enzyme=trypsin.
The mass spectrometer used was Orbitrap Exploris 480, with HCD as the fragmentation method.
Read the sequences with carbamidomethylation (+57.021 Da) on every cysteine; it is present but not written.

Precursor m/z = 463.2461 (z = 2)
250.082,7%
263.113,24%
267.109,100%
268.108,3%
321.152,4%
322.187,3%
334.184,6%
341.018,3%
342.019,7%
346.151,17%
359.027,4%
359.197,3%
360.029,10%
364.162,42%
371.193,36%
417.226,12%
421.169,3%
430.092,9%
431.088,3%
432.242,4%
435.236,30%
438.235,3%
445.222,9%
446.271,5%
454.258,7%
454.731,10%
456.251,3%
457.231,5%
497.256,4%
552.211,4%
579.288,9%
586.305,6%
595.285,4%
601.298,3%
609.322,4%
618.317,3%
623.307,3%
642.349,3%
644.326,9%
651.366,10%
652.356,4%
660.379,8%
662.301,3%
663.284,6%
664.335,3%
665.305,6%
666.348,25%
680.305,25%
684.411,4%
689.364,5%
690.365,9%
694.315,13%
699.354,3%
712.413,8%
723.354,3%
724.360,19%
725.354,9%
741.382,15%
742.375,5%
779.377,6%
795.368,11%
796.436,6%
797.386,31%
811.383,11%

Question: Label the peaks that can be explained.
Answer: y5 = 609.32, y6 = 666.35, y7 = 797.39, b6 = 680.31, b7 = 779.38, y4-17 = 445.22, b6-18 = 662.30, b6-17 = 663.28, precursor-17^2 = 454.73

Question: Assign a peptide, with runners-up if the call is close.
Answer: KMGFTDVK (confident)

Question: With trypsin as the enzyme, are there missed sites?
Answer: Missed sites: 1, after K1.

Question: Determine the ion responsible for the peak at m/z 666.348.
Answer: You are looking at y6 at m/z 666.348, which corresponds to the last 6 residues (GFTDVK), charge 1+.

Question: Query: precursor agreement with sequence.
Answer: The calculated m/z comes out at 463.2442, for an error of +4.1 ppm.